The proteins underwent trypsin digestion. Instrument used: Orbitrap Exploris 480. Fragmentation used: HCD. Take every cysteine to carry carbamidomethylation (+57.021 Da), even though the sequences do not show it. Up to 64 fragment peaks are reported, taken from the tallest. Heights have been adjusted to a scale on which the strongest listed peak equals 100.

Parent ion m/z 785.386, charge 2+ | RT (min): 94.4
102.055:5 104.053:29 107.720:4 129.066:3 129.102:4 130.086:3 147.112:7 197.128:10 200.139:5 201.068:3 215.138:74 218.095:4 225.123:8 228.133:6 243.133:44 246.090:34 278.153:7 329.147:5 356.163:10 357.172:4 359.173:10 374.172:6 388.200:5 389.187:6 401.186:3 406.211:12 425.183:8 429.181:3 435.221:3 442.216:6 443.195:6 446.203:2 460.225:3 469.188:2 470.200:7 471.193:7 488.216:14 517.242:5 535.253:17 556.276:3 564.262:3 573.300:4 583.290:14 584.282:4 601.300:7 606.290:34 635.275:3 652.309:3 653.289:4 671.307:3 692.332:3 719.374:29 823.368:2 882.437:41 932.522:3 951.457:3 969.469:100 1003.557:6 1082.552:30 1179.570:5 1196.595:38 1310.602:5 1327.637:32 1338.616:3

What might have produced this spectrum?
EIMNLSYLAEQMK
Match confidence: 99%

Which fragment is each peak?
a1 at 102.055, M immonium at 104.053, y1-H2O at 129.102, y1-NH3 at 130.086, y1 at 147.112, NL-CO internal at 200.139, a2 at 215.138, MN-CO internal at 218.095, b2-H2O at 225.123, NL internal at 228.133, b2 at 243.133, MN internal at 246.090, y2 at 278.153, AEQ internal at 329.147, b3-H2O at 356.163, IMN internal at 359.173, b3 at 374.172, y3-H2O at 388.200, y3-NH3 at 389.187, y3 at 406.211, SYLA internal at 435.221, MNLS internal at 446.203, a4 at 460.225, b4-NH3 at 471.193, b4 at 488.216, y4-H2O at 517.242, y4 at 535.253, b5-H2O at 583.290, b5 at 601.300, y5 at 606.290, b6-NH3 at 671.307, y6 at 719.374, y7 at 882.437, y8-H2O at 951.457, y8 at 969.469, y9 at 1082.552, y10-NH3 at 1179.570, y10 at 1196.595, y11-NH3 at 1310.602, y11 at 1327.637

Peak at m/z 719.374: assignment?
m/z 719.374: y6, the last 6 residues (LAEQMK), charge 1+.

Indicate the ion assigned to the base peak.
m/z 969.469 is labelled y8, which refers to the last 8 residues (SYLAEQMK), charge 1+.

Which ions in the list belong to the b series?
b2, b3, b4 and b5.